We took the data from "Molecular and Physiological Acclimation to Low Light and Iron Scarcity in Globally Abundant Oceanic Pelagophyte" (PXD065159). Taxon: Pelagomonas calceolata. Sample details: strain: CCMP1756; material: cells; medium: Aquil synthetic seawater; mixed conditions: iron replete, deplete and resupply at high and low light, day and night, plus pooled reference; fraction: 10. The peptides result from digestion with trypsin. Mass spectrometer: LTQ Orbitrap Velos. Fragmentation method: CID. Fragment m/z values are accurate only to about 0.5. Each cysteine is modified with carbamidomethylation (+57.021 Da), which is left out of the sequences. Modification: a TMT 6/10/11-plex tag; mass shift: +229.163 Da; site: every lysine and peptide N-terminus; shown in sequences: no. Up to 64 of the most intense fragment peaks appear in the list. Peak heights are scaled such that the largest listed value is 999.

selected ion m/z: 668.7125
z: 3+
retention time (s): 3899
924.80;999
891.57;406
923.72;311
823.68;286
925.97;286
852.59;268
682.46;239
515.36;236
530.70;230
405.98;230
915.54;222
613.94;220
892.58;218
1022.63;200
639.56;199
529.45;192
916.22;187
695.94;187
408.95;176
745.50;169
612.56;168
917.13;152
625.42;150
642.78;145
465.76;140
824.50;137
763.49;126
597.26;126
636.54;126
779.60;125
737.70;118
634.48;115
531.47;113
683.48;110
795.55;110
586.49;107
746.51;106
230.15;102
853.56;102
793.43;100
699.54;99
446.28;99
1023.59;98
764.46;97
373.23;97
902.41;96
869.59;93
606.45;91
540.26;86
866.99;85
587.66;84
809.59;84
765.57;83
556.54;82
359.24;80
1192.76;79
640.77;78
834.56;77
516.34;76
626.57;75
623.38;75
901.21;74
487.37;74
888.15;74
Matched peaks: 699.54 is y6+; 869.59 is y8+; 530.70 is y15+++; 823.68 is y16++; 359.24 is b1+; 515.36 is b3+; 763.49 is b5+; 834.56 is b6+; 891.57 is b7+; 1022.63 is b8+; 1192.76 is b10+; 597.26 is b10++; 915.54 is b16++; 625.42 is y5-NH3+; 487.37 is a3+; 634.48 is a4+; 745.50 is y14++ or b5-H2O+; 516.34 is b3+ isotope; 626.57 is y5-NH3+ isotope; 892.58 is b7+ isotope; 1023.59 is b8+ isotope
Top candidate: EGVFTAGMLGLGPTLRR
Match probability: 99%
Calculated mass: 2003.1189 Da | From protein: Uncharacterized protein (PECAL_5P18010, A0A8J2SPM4) | Protein's organism: Pelagomonas calceolata | Measured neutral mass: 2003.116 Da